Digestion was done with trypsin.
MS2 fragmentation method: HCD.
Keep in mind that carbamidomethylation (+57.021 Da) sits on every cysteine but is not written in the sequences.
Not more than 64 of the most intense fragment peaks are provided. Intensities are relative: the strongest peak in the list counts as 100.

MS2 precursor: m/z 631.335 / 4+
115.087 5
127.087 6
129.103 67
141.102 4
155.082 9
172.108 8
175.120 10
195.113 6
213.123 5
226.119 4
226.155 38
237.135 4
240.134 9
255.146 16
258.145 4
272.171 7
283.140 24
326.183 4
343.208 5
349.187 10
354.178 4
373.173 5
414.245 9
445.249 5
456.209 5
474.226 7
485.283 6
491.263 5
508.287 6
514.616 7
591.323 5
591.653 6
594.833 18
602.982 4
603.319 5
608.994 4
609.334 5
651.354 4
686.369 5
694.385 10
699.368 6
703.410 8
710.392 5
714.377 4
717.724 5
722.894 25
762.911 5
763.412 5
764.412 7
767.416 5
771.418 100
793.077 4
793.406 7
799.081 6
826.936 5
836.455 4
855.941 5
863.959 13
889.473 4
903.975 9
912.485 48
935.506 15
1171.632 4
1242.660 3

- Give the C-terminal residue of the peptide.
  Residue: arginine (R).

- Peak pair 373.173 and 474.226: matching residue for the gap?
  Spacing 101.053 -> threonine (T), residue mass 101.048.

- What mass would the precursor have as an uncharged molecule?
  The calculation (m/z − 1.00728) × 4 returns 2521.311 Da.

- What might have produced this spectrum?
  KEDTPKPGQPGQAPRPAGPGAAAAPR
Match confidence: 0.99

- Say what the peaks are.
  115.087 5 ?
127.087 6 int. PG-CO
129.103 67 ?
141.102 4 ?
155.082 9 int. PG
172.108 8 y3^2
175.120 10 y1
195.113 6 ?
213.123 5 ?
226.119 4 int. QP
226.155 38 int. PK
237.135 4 ?
240.134 9 b2-H2O
255.146 16 y2-NH3
258.145 4 b2
272.171 7 y2
283.140 24 int. PGQ
326.183 4 y3-NH3
343.208 5 y3
349.187 10 ?
354.178 4 int. PGQA
373.173 5 b3
414.245 9 y4
445.249 5 ?
456.209 5 b4-H2O
474.226 7 b4
485.283 6 y5
491.263 5 ?
508.287 6 int. PKPGQ
514.616 7 y17^3
591.323 5 ?
591.653 6 ?
594.833 18 y13^2
602.982 4 ?
603.319 5 ?
608.994 4 ?
609.334 5 ?
651.354 4 y21^3
686.369 5 ?
694.385 10 y15^2
699.368 6 b6
703.410 8 ?
710.392 5 y8
714.377 4 y16-NH3^2
717.724 5 ?
722.894 25 y16^2
762.911 5 y17-NH3^2
763.412 5 y17-NH3^2 M+1
764.412 7 ?
767.416 5 y9
771.418 100 y17^2
793.077 4 ?
793.406 7 ?
799.081 6 ?
826.936 5 y18-NH3^2
836.455 4 ?
855.941 5 ?
863.959 13 y19^2
889.473 4 ?
903.975 9 y20-NH3^2
912.485 48 y20^2
935.506 15 y11
1171.632 4 y13-NH3
1242.660 3 y14-NH3